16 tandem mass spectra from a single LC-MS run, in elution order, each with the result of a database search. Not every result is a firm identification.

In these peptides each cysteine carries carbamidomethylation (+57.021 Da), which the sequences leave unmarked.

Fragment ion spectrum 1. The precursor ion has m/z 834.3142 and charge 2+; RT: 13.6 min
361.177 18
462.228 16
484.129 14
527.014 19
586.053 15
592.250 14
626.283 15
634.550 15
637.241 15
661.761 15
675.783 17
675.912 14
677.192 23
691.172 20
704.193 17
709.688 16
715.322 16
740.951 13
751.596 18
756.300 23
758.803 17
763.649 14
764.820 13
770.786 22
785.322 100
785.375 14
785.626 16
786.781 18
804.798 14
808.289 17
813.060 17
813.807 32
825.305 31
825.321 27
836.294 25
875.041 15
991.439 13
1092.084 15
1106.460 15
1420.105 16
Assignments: y3 = 361.177, y4 = 462.228, b6 = 677.192, precursor-H3PO4++ = 785.322, precursor-H2O++ = 825.305, y9 = 991.439, y10 = 1106.460
Proposed peptides: {"AGHS[Phospho]EN[Deamidated]GVEEDTEGR": "low, 60%"}

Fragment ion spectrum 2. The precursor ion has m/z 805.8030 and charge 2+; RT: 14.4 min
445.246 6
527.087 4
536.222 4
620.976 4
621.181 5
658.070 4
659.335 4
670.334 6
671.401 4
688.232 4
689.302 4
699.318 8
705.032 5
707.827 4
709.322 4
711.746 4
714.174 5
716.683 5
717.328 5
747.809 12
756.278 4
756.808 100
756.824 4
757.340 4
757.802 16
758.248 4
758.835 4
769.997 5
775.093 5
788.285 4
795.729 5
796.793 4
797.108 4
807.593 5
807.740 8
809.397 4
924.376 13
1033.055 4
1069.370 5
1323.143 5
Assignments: none made
Proposed peptides: unidentified

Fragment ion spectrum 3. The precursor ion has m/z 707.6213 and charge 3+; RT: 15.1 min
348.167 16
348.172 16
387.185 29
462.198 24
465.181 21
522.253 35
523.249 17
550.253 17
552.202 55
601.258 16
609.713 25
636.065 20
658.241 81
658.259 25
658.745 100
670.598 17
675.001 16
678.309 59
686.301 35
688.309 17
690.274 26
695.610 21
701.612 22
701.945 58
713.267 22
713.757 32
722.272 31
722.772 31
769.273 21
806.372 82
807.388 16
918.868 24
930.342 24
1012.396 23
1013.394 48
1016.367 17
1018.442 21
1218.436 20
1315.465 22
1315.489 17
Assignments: b4 = 387.185, a5 = 522.253, b5 = 550.253, y10++ = 552.202, y11++ = 609.713, y12++ = 658.241, y12++ isotope = 658.745, b6 = 678.309, y7 = 686.301, precursor-H2O+++ = 701.612, precursor-NH3+++ = 701.945, y13-H2O++ = 713.267, y13-NH3++ = 713.757, y13++ = 722.272, y13++ isotope = 722.772, b7 = 806.372, y18++ = 1012.396, y9 = 1016.367, b9 = 1018.442, y11 = 1218.436, y12 = 1315.489
Proposed peptides: {"PSTTYQQPDSSY[Phospho]GACGGHK": "high, 99%"}
Mods: phosphorylation on Y12
Monoisotopic mass: 2119.8306 Da
Cleavages seen: 9 of 18

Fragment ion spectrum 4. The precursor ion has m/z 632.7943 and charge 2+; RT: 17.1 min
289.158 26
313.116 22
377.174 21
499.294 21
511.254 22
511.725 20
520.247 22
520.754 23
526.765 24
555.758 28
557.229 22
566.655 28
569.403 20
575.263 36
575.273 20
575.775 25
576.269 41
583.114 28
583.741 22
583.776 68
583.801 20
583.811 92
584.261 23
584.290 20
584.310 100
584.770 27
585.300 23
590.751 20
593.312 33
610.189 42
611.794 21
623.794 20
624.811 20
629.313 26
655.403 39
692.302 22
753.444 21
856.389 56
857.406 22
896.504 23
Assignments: y3 = 289.158, y5 = 499.294, y9++ = 555.758, y10-H2O++ = 575.263, precursor-H3PO4++ = 583.811, y10++ = 584.261, precursor-H3PO4++ isotope = 584.310, b5 = 610.189, precursor-H2O++ = 623.794, y6 = 655.403
Proposed peptides: {"PGPY[Phospho]DRPIGGR": "high, 99%"}
Mods: phosphorylation on Y4
Monoisotopic mass: 1263.5761 Da
Cleavages seen: 5 of 10

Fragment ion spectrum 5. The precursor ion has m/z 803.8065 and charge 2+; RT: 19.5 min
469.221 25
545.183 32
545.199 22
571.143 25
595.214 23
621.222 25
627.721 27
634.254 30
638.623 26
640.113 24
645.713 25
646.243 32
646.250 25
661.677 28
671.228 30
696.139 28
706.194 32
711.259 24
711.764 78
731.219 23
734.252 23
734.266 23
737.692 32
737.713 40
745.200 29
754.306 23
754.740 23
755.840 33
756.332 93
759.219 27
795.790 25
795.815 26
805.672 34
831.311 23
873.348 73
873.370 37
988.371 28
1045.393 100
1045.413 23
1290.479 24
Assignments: b6-NH3 = 545.183, y13++ = 711.259, b8 = 734.266, b9 = 831.311, y8 = 873.348, y9 = 988.371, y10 = 1045.393, y12 = 1290.479
Proposed peptides: {"GGAMNMGDPY[Phospho]GSGGQK": "fairly high, 90%"}
Mods: phosphorylation on Y10
Monoisotopic mass: 1605.5953 Da
Cleavages seen: 6 of 15

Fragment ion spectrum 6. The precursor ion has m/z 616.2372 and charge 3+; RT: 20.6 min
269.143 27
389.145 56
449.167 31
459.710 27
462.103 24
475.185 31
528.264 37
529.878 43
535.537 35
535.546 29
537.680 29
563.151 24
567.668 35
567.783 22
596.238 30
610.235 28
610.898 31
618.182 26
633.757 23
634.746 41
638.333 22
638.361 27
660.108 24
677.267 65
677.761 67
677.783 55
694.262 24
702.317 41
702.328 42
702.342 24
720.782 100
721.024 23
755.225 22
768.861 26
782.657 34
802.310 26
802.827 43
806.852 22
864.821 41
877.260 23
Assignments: b3-H2O = 389.145, y8-H2O++ = 459.710, y4 = 528.264, precursor-H2O+++ = 610.235, y10++ = 633.757, y6-CH4SO = 638.333, y11++ = 677.267, y6 = 702.328, y12++ = 720.782, y13++ = 802.310
Proposed peptides: {"ENYSSY[Phospho]SSFSSPHM[Oxidation]K": "fairly high, 85%"}
Mods: phosphorylation on Y6 and oxidation on M14
Monoisotopic mass: 1845.6917 Da
Cleavages seen: 6 of 14

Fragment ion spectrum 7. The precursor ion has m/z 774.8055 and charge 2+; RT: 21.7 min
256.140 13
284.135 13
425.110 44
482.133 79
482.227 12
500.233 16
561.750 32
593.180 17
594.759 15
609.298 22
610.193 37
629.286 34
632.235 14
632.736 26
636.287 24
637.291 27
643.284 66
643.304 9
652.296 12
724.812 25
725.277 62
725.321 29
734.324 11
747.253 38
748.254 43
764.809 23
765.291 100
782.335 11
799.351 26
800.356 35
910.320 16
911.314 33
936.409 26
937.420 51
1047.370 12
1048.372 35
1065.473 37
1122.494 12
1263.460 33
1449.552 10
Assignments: none made
Proposed peptides: unassigned

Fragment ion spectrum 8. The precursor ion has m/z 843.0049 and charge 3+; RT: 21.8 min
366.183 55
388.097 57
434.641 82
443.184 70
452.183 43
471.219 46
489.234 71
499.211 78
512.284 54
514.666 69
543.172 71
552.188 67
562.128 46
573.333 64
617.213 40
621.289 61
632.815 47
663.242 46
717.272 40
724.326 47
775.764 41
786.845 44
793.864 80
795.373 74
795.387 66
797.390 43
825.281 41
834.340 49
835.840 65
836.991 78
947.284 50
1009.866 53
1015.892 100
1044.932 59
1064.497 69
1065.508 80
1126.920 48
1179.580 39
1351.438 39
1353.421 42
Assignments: a5 = 471.219, y8++ = 489.234, b5 = 499.211, y4 = 512.284, y11++ = 632.815, y7-NH3 = 797.390, precursor-H2O+++ = 836.991, y9 = 1064.497, y9 isotope = 1065.508
Proposed peptides: {"PGSQEGCY[Phospho]SGCSLSYTNSHVEK": "low, 50%", "PGSQEGCYS[Phospho]GCSLSYTNSHVEK": "very low, 5%"}
Too few site-determining ions to place the modification firmly.

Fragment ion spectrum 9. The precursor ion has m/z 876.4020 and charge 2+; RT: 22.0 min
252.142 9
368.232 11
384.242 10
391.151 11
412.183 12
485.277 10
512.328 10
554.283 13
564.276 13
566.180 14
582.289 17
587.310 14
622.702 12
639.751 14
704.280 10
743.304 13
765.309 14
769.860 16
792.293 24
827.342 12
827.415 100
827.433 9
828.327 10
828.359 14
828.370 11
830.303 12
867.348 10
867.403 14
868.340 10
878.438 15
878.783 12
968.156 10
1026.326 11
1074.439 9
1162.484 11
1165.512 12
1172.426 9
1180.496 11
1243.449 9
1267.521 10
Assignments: y5 = 485.277, precursor-H3PO4++ = 827.415, precursor-H2O++ = 867.403, y8 = 868.340, b10-H2O = 1162.484, y11 = 1165.512, b10 = 1180.496, b11 = 1267.521
Proposed peptides: {"RVTN[Deamidated]DISPES[Phospho]SPGVGR": "low, 40%"}

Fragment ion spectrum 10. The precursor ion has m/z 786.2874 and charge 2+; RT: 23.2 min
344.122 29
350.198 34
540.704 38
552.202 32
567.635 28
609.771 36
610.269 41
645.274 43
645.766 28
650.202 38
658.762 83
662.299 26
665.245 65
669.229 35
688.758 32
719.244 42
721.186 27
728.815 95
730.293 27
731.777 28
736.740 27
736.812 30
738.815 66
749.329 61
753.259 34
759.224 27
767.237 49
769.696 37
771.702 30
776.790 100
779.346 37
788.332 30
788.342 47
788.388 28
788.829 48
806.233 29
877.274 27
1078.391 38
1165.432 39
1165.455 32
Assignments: b6-H2O = 806.233, y9 = 1078.391, y10 = 1165.432
Proposed peptides: {"ENYSSY[Phospho]SSFSSPH": "low, 60%"}

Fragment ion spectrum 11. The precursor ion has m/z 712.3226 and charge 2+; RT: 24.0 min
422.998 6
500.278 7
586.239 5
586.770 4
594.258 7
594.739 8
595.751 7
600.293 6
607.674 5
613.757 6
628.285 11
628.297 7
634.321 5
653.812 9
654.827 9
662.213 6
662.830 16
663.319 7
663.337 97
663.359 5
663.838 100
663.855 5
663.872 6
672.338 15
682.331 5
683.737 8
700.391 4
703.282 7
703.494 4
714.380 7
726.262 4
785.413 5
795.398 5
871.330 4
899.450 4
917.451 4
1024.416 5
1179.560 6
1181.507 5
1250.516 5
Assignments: y4 = 500.278, b6-H3PO4 = 628.285, precursor-H3PO4++ = 663.337, precursor-H3PO4++ isotope = 663.838, b6 = 726.262, y7 = 785.413
Proposed peptides: {"SRPS[Phospho]MSPTPLDR": "very low, 25%", "S[Phospho]RPSMSPTPLDR": "very low, 25%", "SRPSMS[Phospho]PTPLDR": "very low, 5%"}
Too few site-determining ions to place the modification firmly.

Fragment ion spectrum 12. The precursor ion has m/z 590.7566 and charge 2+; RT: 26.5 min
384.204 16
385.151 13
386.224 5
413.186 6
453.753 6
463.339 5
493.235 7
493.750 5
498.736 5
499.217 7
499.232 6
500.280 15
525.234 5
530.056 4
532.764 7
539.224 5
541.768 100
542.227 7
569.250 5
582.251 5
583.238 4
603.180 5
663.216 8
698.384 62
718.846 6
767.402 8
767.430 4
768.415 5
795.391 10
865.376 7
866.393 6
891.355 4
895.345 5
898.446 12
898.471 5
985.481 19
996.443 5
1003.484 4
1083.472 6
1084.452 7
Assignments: y7-H3PO4++ = 384.204, b4-H3PO4 = 385.151, y9-H3PO4++ = 493.235, y4 = 500.280, precursor-H3PO4++ = 541.768, y9++ = 542.227, precursor-NH3++ = 582.251, b6-H2O = 663.216, y6 = 698.384, y7-H3PO4 = 767.402, y7 = 865.376, b8 = 891.355, y8-H3PO4 = 898.446, y9-H3PO4 = 985.481, y9 = 1083.472
Proposed peptides: {"PSMS[Phospho]PTPLDR": "low, 60%"}

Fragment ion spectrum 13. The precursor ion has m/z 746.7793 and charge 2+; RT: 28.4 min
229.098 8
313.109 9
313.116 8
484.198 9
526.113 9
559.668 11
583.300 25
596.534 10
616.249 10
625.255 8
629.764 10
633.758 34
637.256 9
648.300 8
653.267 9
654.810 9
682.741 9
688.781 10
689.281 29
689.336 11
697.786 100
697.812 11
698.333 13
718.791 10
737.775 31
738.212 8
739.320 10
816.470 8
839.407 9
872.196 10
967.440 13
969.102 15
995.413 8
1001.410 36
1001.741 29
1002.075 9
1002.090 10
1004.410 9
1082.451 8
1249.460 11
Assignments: b4-H3PO4 = 313.116, b5 = 526.113, y11-H3PO4++ = 633.758, y11++ = 682.741, precursor-H3PO4++ = 697.786, precursor-H2O++ = 737.775, y8 = 967.440, y9 = 1082.451, y10 = 1249.460
Proposed peptides: {"GADS[Phospho]DEDDNSFLK": "medium, 75%"}

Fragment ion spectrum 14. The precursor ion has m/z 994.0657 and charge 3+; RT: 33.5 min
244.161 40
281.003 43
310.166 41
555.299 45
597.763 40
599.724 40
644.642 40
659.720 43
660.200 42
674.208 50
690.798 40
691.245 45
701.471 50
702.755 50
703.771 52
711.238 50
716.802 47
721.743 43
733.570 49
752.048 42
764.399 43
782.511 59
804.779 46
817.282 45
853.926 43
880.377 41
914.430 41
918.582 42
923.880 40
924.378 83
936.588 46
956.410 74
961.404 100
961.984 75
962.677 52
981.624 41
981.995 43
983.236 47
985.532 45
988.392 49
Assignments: none made
Proposed peptides: unassigned

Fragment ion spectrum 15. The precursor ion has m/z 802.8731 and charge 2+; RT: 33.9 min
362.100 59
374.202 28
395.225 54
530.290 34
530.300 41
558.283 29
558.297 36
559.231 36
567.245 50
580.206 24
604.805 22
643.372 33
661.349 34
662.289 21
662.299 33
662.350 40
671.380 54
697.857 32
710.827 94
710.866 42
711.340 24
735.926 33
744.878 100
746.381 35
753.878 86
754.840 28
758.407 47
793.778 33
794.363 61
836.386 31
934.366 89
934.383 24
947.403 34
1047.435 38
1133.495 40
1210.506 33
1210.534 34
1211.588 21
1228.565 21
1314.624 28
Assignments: b4 = 395.225, b5 = 558.297, internal PIYISS = 661.349, y11++ = 662.299, b6 = 671.380, y12++ = 710.827, precursor-H3PO4++ = 753.878, b7 = 758.407, precursor-NH3++ = 794.363, y8 = 934.366, y9 = 1047.435, y10 = 1210.506
Proposed peptides: {"PSPIYISSY[Phospho]SSPAR": "very low, 35%", "PSPIYISSYSS[Phospho]PAR": "very low, 35%", "PSPIYISSYS[Phospho]SPAR": "very low, 10%"}
Too few site-determining ions to place the modification firmly.

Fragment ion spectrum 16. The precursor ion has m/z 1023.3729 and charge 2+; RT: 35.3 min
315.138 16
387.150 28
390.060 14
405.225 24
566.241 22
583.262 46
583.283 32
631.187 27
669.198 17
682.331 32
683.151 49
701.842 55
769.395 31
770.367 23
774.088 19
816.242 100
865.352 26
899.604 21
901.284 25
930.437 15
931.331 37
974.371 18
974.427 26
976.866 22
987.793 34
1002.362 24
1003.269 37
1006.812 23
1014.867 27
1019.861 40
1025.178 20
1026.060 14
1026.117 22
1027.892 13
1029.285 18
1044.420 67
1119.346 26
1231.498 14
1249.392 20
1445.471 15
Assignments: b4 = 387.150, y3-H2O = 405.225, y4-NH3 = 566.241, y4 = 583.262, y5 = 682.331, b7 = 816.242, y14++ = 931.331, y8 = 1044.420, b12-H2O = 1445.471
Proposed peptides: {"PSSDEGY[Phospho]WDCSVCTFR": "fairly high, 85%"}
Mods: phosphorylation on Y7
Monoisotopic mass: 2044.7332 Da
Cleavages seen: 6 of 15

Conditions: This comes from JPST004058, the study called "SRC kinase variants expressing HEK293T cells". Source organism: Homo sapiens. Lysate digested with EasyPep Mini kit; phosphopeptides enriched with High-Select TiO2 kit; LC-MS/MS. Experimental condition: strain: HEK293T; material: cell lysate; extract: TiO2 phosphopeptide enrichment. Digestion protease: trypsin.